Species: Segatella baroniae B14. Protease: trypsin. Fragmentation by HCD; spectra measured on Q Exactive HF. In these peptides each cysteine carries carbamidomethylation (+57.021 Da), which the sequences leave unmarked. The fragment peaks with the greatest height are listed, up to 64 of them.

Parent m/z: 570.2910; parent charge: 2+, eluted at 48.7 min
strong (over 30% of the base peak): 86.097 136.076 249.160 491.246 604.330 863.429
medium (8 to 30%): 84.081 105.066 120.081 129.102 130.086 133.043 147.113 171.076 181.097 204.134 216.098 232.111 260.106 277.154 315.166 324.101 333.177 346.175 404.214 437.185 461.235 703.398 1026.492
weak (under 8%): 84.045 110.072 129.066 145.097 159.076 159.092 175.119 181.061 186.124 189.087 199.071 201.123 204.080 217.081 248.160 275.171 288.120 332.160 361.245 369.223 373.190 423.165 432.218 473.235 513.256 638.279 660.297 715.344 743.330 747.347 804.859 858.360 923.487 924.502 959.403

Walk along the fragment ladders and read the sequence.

Converting the precursor at m/z 570.2910 (2+) to neutral mass gives 1138.567 Da.

y series | from C-terminus | start H2O + H+ (19.018):
y1 147.113: +128.095 = K
y2 204.134: +57.021 = G
y3 333.177: +129.043 = E
y4 404.214: +71.037 = A
y5 491.246: +87.032 = S
y6 604.330: +113.084 = L/I
y7 703.398: +99.068 = V
y8 863.429: +160.031 = C(+57.02)
y9 1026.492: +163.063 = Y
Remainder from the last y ion to MH+: 113.08 = L/I

The b series goes from the N-terminus, and its starting value is a proton (1.007):
b2 277.154: +276.147 = a gap consistent with L/I + Y
b3 437.185: +160.031 = C(+57.02)

The assignment is IYCVISAEGK, and calculation gives its mass as 1138.569 Da. The mass differences alone cannot distinguish L from I.

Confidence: 0.99
Annotation: 84.045 (Imm-E-18); 84.081 (Imm-K-17); 86.097 (Imm-L/I); 129.102 (y1-18); 130.086 (y1-17); 133.043 (Imm-C(cam)); 136.076 (Imm-Y); 147.113 (y1); 159.076 (int. SA); 186.124 (y2-18); 201.123 (int. IS); 204.134 (y2); 232.111 (int. CV-28); 249.160 (a2); 260.106 (int. CV); 277.154 (b2); 288.120 (int. SAE); 315.166 (y3-18); 324.101 (int. YC); 333.177 (y3); 373.190 (int. CVI); 404.214 (y4); 432.218 (y8^2); 437.185 (b3); 473.235 (y5-18); 491.246 (y5); 604.330 (y6); 703.398 (y7); 863.429 (y8); 1026.492 (y9)